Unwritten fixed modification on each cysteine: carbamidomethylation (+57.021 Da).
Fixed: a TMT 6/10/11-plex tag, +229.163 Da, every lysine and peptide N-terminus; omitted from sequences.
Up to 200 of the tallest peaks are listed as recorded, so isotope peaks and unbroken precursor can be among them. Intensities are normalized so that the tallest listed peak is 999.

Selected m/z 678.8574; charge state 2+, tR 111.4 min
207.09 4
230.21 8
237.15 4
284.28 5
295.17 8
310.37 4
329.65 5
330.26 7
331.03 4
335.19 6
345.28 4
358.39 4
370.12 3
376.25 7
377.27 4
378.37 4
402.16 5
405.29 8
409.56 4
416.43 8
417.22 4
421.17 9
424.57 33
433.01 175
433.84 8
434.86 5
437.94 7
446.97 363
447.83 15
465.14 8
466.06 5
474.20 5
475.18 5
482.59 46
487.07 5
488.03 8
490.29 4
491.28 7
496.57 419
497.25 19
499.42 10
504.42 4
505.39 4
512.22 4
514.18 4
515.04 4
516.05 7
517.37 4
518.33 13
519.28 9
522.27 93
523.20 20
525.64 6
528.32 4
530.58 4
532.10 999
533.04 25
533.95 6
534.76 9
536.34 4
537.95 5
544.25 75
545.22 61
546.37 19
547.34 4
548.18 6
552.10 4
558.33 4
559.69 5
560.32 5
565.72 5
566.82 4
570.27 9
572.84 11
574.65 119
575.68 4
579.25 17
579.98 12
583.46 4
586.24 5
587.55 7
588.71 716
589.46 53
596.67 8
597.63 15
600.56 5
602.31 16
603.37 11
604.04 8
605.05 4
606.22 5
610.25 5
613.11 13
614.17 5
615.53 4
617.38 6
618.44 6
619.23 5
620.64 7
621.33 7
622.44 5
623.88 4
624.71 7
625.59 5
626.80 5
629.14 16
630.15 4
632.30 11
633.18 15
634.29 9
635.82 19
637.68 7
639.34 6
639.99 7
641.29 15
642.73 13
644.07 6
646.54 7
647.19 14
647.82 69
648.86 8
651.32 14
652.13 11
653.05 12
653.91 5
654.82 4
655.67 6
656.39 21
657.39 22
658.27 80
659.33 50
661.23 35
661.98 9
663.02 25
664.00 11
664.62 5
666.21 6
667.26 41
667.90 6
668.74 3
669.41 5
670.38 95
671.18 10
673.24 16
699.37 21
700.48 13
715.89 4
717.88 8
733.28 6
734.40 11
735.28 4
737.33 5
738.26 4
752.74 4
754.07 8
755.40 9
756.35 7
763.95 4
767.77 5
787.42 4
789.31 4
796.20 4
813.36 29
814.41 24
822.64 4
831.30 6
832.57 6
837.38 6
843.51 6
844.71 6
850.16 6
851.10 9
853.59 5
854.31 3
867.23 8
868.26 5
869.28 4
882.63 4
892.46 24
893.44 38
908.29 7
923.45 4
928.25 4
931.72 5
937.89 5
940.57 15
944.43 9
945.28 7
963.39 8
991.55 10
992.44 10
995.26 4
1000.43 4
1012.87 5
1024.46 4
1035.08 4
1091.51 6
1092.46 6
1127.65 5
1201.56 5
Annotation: 699.37 -> y(6); 813.36 -> y(7); 544.25 -> b(3); 658.27 -> b(4); 892.46 -> b(6); 446.97 -> b(6)²⁺; 496.57 -> b(7)²⁺; 532.10 -> b(8)²⁺; 588.71 -> b(9)²⁺
Possible peptides:
* QADNPHVALY (high, 99%)
PTMs: only the fixed ones; Formula: C58[13C]4H94N15[15N]O18; Mass error: -2.5 ppm; Bonds covered: 6 of 9; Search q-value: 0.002; Organism: Rattus norvegicus; Order not fixed by the main ion series: Q1-D3, P5-H6

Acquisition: The origin of the sample is Rattus norvegicus. Conditions of this sample: strain: Han Wistar (RjHan:WI); time: 12 weeks on diet; diet: CDAA and CSAA animals mixed in one TMT plex. Proteins were digested with trypsin. Spectra were recorded on Orbitrap Fusion Lumos using CID fragmentation. Fragments were measured at unit resolution, so match them within 0.5 m/z.